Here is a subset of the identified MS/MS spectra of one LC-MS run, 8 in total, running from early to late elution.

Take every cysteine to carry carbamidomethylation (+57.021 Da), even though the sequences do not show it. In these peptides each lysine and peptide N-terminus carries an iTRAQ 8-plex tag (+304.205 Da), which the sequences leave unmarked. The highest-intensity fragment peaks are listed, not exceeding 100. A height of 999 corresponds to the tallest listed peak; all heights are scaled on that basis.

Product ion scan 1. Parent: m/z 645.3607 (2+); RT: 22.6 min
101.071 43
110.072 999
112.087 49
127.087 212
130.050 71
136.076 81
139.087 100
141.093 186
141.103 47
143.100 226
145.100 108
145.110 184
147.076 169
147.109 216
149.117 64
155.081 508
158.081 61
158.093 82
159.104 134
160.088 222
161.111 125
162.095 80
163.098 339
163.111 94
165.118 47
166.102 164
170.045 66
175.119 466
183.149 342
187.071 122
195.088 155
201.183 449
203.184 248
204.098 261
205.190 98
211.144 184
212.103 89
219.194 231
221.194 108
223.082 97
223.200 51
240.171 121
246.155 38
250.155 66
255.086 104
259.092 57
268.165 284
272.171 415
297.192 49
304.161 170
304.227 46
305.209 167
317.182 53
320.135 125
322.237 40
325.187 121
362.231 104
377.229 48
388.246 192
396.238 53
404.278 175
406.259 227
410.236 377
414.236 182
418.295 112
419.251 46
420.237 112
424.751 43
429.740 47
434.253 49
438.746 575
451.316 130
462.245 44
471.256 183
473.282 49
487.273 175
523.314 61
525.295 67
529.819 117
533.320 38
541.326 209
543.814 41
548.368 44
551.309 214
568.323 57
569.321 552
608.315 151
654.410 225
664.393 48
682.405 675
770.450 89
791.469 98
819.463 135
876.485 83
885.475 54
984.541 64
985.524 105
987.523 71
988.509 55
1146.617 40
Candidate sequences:
- TYIHGPLGQ (confidence 0.99)
Identified fragments:
101.071 → Q immonium
110.072 → H immonium
130.050 → y1-NH3
136.076 → Y immonium
147.076 → y1
187.071 → y2-NH3
204.098 → y2
268.165 → GPL internal
305.209 → whole tag
317.182 → y3
325.187 → GPLG internal
406.259 → b1
410.236 → b4++
414.236 → y4
429.740 → b5-H2O++
438.746 → b5++
471.256 → y5
487.273 → b6++
541.326 → a2
543.814 → b7++
551.309 → b2-H2O
569.321 → b2
608.315 → y6
654.410 → a3
664.393 → b3-H2O
682.405 → b3
791.469 → a4
819.463 → b4
876.485 → b5

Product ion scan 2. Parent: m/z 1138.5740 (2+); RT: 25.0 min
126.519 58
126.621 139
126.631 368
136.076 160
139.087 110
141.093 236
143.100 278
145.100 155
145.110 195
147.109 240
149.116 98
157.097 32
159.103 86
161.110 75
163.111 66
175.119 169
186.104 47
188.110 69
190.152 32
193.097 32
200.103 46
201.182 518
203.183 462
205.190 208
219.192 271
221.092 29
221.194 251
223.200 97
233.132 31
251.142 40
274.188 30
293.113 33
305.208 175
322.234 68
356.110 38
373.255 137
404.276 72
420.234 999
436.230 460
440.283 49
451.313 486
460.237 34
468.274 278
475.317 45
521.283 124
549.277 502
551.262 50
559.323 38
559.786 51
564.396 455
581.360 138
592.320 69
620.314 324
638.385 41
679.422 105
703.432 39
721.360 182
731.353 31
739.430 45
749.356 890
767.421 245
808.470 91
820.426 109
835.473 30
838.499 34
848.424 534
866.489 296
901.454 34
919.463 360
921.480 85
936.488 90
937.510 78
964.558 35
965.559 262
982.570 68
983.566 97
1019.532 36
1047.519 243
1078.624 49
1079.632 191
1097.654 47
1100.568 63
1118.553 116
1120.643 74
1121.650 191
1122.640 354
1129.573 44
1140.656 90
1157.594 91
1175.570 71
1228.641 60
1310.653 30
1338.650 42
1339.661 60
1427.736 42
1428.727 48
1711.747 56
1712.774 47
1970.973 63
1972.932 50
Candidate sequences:
- DEAEVAQAGYEEDLK picked at isotope +1 (confidence 0.99)
Identified fragments:
136.076 → Y immonium
193.097 → GY-CO internal
200.103 → AQ internal
221.092 → GY internal
293.113 → YE internal
305.208 → whole tag
420.234 → b1
451.313 → y1
521.283 → a2
549.277 → b2
564.396 → y2
592.320 → a3
620.314 → b3
679.422 → y3
721.360 → a4
731.353 → b4-H2O
749.356 → b4
808.470 → y4
820.426 → a5
848.424 → b5
901.454 → b6-H2O
919.463 → b6
937.510 → y5
1047.519 → b7
1100.568 → y6
1118.553 → b8
1129.573 → prec-NH3++
1157.594 → y7
1175.570 → b9
1228.641 → y8
1338.650 → b10
1339.661 → y9-NH3
1427.736 → y10
1428.727 → y10 iso1
1711.747 → b13

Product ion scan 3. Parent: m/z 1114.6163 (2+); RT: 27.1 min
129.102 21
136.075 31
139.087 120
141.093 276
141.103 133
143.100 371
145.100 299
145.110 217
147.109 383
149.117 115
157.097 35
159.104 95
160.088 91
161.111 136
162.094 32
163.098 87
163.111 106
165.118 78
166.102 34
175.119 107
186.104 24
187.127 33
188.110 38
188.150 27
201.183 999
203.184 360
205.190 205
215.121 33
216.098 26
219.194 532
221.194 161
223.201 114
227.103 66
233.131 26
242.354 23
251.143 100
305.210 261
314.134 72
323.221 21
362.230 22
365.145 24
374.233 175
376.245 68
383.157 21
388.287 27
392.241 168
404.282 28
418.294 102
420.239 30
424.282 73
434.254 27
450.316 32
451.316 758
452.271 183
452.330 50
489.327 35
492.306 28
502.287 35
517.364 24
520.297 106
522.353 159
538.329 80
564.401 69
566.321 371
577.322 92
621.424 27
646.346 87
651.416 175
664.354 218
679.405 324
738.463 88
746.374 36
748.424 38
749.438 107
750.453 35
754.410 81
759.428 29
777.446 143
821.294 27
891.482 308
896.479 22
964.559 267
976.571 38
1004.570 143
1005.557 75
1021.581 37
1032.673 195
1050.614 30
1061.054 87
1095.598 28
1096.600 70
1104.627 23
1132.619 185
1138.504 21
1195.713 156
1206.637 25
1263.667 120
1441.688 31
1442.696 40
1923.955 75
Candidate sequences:
- SQGSINIQMPESSIK picked at isotope +1 (confidence 0.99)
Identified fragments:
305.210 → whole tag
314.134 → PES internal
392.241 → b1
451.316 → y1
492.306 → a2
502.287 → b2-H2O
520.297 → b2
564.401 → y2
577.322 → b3
646.346 → b4-H2O
664.354 → b4
738.463 → y4
749.438 → a5
759.428 → b5-H2O
777.446 → b5
891.482 → b6
964.559 → y6
976.571 → a7
1004.570 → b7
1095.598 → y7
1096.600 → y7 iso1
1104.627 → a8
1132.619 → b8
1206.637 → y8-NH3
1263.667 → b9

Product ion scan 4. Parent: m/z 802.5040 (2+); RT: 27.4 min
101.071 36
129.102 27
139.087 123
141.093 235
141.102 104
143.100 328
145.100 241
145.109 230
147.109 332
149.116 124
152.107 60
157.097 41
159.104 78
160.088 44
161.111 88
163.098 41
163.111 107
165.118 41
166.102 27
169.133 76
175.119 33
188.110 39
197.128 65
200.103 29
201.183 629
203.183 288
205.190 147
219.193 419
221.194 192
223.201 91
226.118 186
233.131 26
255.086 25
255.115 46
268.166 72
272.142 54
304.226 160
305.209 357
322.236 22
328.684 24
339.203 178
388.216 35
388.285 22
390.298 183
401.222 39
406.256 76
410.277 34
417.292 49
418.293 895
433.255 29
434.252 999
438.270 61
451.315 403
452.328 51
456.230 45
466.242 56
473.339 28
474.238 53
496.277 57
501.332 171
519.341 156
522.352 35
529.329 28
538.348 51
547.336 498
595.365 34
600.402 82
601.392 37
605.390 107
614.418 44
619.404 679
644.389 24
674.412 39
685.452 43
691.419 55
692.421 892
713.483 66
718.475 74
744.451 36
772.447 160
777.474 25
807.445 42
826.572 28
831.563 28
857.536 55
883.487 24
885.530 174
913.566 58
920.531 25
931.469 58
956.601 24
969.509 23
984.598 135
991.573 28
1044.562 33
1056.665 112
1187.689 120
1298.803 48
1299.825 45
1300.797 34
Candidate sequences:
- ELPQLVPAK picked at isotope +1 (confidence 0.99)
Identified fragments:
101.071 → Q immonium
268.166 → VPA internal
305.209 → whole tag
339.203 → LPQ internal
406.256 → a1
434.252 → b1
438.270 → PQLV internal
451.315 → y1
519.341 → a2
522.352 → y2
529.329 → b2-H2O
547.336 → b2
601.392 → y3-H2O
619.404 → y3
644.389 → b3
718.475 → y4
744.451 → a4
772.447 → b4
831.563 → y5
857.536 → a5
885.530 → b5
956.601 → a6
984.598 → b6
1056.665 → y7

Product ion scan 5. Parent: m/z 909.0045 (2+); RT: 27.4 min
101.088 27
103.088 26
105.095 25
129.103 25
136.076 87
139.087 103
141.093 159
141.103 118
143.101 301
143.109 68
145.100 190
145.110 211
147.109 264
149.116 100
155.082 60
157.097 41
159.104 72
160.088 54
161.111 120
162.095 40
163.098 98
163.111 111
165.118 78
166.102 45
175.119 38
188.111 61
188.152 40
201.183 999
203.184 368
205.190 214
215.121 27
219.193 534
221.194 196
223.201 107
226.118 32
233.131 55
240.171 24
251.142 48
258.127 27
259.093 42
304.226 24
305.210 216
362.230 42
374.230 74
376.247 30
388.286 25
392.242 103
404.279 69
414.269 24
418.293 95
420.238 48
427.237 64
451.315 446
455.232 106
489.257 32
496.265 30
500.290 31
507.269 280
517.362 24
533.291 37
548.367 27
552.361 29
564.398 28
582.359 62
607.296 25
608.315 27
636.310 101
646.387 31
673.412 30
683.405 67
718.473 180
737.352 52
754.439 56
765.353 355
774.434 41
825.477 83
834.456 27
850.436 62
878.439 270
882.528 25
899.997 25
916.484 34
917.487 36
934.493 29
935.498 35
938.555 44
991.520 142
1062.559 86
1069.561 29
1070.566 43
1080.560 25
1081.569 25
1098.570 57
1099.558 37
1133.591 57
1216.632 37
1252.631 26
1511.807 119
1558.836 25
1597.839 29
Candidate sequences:
- SDEEIIAATMK picked at isotope +1 (confidence 0.99)
Identified fragments:
305.210 → whole tag
392.242 → b1
451.315 → y1
489.257 → b2-H2O
507.269 → b2
582.359 → y2
608.315 → a3
636.310 → b3
683.405 → y3
754.439 → y4
765.353 → b4
825.477 → y5
850.436 → a5
878.439 → b5
938.555 → y6
991.520 → b6
1062.559 → b7
1133.591 → b8
1216.632 → b9-H2O

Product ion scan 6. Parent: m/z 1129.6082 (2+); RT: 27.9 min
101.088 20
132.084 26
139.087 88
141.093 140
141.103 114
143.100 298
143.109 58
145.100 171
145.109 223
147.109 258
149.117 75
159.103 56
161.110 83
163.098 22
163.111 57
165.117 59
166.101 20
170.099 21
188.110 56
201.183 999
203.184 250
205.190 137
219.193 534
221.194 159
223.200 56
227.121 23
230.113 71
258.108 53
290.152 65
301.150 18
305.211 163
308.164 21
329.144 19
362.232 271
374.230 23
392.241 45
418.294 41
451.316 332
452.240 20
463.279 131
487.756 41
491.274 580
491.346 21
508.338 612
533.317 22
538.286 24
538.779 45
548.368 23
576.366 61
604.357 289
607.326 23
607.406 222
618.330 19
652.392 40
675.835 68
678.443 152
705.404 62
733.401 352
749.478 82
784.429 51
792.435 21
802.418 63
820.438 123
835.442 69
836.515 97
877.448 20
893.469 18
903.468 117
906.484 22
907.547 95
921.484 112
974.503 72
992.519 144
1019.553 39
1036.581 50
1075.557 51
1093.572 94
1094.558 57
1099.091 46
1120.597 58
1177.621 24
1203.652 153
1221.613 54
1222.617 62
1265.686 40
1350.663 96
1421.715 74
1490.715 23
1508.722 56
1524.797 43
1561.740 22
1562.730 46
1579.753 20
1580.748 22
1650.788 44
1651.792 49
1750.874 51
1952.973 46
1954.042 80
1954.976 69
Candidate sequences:
- GELESTATQEASAAVGK picked at isotope +1 (confidence 0.99)
Identified fragments:
230.113 → TQ internal
258.108 → QE internal
301.150 → ATQ internal
305.211 → whole tag
329.144 → QEA internal
362.232 → b1
451.316 → y1
463.279 → a2
491.274 → b2
508.338 → y2
576.366 → a3
604.357 → b3
607.406 → y3
678.443 → y4
705.404 → a4
733.401 → b4
749.478 → y5
792.435 → a5
802.418 → b5-H2O
820.438 → b5
836.515 → y6
903.468 → b6-H2O
907.547 → y7
921.484 → b6
974.503 → b7-H2O
992.519 → b7
1019.553 → y8-NH3
1036.581 → y8
1075.557 → b8-H2O
1093.572 → b8
1120.597 → prec-NH3++
1221.613 → b9
1222.617 → b9 iso1
1265.686 → y10
1350.663 → b10
1421.715 → b11
1490.715 → b12-H2O
1508.722 → b12
1524.797 → y13
1561.740 → b13-H2O
1562.730 → b13-NH3
1579.753 → b13
1580.748 → b13 iso1
1650.788 → b14
1651.792 → b14 iso1

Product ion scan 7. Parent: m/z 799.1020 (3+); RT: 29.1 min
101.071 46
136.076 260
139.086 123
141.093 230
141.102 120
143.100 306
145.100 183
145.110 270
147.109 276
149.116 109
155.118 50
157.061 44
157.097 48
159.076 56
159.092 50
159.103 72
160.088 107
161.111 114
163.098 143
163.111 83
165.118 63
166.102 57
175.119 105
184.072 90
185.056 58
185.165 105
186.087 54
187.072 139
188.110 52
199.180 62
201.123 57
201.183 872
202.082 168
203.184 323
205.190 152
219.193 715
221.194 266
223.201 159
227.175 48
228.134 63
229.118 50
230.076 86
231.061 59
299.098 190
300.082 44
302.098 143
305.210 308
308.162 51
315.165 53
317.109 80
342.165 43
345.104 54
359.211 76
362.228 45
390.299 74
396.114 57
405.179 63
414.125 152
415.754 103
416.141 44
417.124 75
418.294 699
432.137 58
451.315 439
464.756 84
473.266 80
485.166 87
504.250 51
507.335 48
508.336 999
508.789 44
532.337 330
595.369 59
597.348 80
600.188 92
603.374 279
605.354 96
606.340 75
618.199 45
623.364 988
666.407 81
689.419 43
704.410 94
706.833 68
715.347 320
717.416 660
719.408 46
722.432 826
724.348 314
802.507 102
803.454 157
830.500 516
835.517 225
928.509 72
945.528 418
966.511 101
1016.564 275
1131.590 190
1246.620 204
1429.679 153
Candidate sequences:
- LNANIDADDNSLIVN[Deamidated]GK (confidence 0.99)
Identified fragments:
159.076 → DA-CO internal
184.072 → NS-H2O internal
186.087 → NA internal
187.072 → DA internal
199.180 → LI-CO internal
201.123 → SL internal
202.082 → NS internal
227.175 → LI internal
228.134 → NI internal
229.118 → ID internal
230.076 → DN internal
231.061 → DD internal
299.098 → DNS-H2O internal
302.098 → DAD internal
305.210 → whole tag
315.165 → NSL internal
317.109 → DNS internal
345.104 → DDN internal
390.299 → a1
416.141 → ADDN internal
417.124 → DADD internal
418.294 → b1
432.137 → DDNS internal
451.315 → y1
508.336 → y2
532.337 → b2
603.374 → b3
605.354 → y3-H2O
606.340 → y3-NH3
623.364 → y3
689.419 → a4
717.416 → b4
722.432 → y4
802.507 → a5
830.500 → b5
835.517 → y5
945.528 → b6
1016.564 → b7
1131.590 → b8
1246.620 → b9
1429.679 → b11-H2O

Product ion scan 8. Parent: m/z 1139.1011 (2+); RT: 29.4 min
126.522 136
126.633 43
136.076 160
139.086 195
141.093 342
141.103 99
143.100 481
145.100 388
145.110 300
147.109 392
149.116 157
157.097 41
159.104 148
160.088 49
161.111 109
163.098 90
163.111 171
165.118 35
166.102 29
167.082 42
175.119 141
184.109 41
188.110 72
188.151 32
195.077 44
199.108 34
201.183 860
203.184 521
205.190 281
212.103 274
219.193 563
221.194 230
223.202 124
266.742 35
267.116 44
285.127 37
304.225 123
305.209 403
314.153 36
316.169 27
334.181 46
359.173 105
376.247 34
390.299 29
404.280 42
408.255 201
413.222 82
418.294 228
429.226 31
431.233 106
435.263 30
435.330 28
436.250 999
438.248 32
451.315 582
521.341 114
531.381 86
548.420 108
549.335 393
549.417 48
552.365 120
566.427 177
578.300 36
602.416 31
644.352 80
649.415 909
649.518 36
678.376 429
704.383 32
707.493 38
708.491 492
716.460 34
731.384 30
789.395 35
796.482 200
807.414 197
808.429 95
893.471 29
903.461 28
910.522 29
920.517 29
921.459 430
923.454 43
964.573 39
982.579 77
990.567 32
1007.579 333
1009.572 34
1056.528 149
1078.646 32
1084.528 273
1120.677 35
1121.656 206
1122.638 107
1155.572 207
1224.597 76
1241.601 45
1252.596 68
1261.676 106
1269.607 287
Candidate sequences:
- MLEENYANPNFPTK picked at isotope +1 (confidence 0.99)
Identified fragments:
136.076 → Y immonium
305.209 → whole tag
408.255 → a1
436.250 → b1
451.315 → y1
521.341 → a2
549.335 → b2
552.365 → y2
649.415 → y3
678.376 → b3
789.395 → b4-H2O
796.482 → y4
807.414 → b4
893.471 → a5
903.461 → b5-H2O
910.522 → y5
921.459 → b5
1007.579 → y6
1056.528 → a6
1084.528 → b6
1155.572 → b7
1241.601 → a8
1269.607 → b8

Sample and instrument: The sample originates from Microcystis aeruginosa. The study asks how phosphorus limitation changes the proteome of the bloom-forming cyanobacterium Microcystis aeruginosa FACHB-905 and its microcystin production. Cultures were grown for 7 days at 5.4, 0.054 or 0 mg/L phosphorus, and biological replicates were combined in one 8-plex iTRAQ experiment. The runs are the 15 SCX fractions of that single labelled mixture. Conditions of this sample: strain: FACHB-905; material: cells; medium: BG-11 with varied phosphorus; time: 7 days; mixed conditions: phosphorus 5.4 mg/L (2 replicates), 0.054 mg/L (3 replicates), 0 mg/L (3 replicates); fraction: SCX fraction 5. Digestion enzyme: trypsin. Fragmentation by HCD; spectra measured on Q Exactive HF.